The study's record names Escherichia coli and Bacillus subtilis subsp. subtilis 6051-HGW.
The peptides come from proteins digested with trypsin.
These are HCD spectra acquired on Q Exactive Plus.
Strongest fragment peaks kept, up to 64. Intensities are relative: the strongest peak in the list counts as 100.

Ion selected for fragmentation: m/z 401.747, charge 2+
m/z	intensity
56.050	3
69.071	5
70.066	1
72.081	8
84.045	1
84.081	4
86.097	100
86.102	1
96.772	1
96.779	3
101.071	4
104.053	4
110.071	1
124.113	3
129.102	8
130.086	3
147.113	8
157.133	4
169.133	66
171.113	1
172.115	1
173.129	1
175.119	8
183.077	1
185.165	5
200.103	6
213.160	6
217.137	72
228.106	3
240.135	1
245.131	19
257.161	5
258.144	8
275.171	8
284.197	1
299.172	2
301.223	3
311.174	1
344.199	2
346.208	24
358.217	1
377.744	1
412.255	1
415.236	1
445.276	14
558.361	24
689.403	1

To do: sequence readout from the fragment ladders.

A precursor at m/z 401.747 with charge 2+ means a neutral mass of 801.479 Da.

y series | from C-terminus | start H2O + H+ (19.018):
y1 147.113: +128.095 = K
y2 275.171: +128.058 = Q
y3 346.208: +71.037 = A
y4 445.276: +99.068 = V
y5 558.361: +113.085 = L/I
y6 689.403: +131.042 = M
Taking the last y ion from MH+ leaves 113.08 = L/I

b fragments, read from the N-terminus, starting with one proton (1.007):
b2 245.131: +244.124 = a gap, perhaps F + P, or L/I + M
b3 358.217: +113.086 = L/I

The matched peptide reads IMLVAQK and has a calculated mass of 801.478 Da. Note that the steps do not separate L from I.

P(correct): 99%
Annotated peaks:
* 147.113 = y1
* 275.171 = y2
* 346.208 = y3
* 445.276 = y4
* 558.361 = y5
* 689.403 = y6
* 245.131 = b2
* 358.217 = b3
* 129.102 = y1-H2O
* 130.086 = y1-NH3
* 257.161 = y2-H2O
* 258.144 = y2-NH3
* 217.137 = a2
* 171.113 = VA internal
* 185.165 = LV-CO internal
* 200.103 = AQ internal
* 213.160 = LV internal
* 284.197 = LVA internal
* 299.172 = VAQ internal
* 344.199 = MLV internal
* 412.255 = LVAQ internal
* 415.236 = MLVA internal
* 72.081 = V immonium
* 84.045 = Q-NH3 immonium
* 84.081 = K-NH3 immonium
* 86.097 = L/I immonium
* 101.071 = Q immonium
* 104.053 = M immonium